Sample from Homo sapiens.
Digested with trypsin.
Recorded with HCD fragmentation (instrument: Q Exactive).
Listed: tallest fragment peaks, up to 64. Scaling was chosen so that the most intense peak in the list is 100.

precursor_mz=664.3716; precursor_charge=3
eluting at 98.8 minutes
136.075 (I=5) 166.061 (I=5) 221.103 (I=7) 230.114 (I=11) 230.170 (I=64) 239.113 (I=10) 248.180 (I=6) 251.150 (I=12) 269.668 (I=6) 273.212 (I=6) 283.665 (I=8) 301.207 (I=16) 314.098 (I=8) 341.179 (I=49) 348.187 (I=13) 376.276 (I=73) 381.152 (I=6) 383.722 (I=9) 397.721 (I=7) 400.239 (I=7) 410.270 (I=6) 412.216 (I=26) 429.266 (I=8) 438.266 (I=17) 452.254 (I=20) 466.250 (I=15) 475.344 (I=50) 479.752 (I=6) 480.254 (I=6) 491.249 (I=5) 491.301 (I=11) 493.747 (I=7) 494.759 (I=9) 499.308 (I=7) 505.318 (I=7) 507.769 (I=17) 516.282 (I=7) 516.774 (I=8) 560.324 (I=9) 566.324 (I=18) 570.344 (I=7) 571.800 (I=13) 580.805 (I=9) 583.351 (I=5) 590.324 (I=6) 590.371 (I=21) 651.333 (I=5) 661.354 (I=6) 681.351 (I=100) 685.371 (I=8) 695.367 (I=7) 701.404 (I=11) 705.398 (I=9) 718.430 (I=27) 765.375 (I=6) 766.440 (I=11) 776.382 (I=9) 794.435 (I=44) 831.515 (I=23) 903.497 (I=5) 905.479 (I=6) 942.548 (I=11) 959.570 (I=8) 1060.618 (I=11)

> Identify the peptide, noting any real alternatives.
{"(+229.16)-AHQDIHTQLQDVK(+229.16)": 0.99}

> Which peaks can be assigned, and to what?
221.103 [internal HT-H2O], 230.114 [internal TQ], 230.170 [whole tag], 239.113 [internal HT], 251.150 [internal IH], 273.212 [a1], 283.665 [b3^2+], 301.207 [b1], 341.179 [b4^2+], 376.276 [y1], 381.152 [internal HQD], 397.721 [b5^2+], 410.270 [a2], 438.266 [b2], 466.250 [b6^2+], 475.344 [y2], 480.254 [internal IHTQ], 507.769 [b7-H2O^2+], 516.774 [b7^2+], 566.324 [b3], 571.800 [b8-H2O^2+], 580.805 [b8^2+], 590.371 [y3], 681.351 [b4], 701.404 [y4-NH3], 718.430 [y4], 766.440 [a5], 794.435 [b5], 831.515 [y5], 942.548 [y6-NH3], 959.570 [y6], 1060.618 [y7]

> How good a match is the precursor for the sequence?
The m/z calculates to 664.3740, so the error is -3.6 ppm.

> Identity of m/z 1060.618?
m/z 1060.618 represents y7, namely the last 7 residues (TQLQDVK), charge 1+.

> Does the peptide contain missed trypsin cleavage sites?
It has none.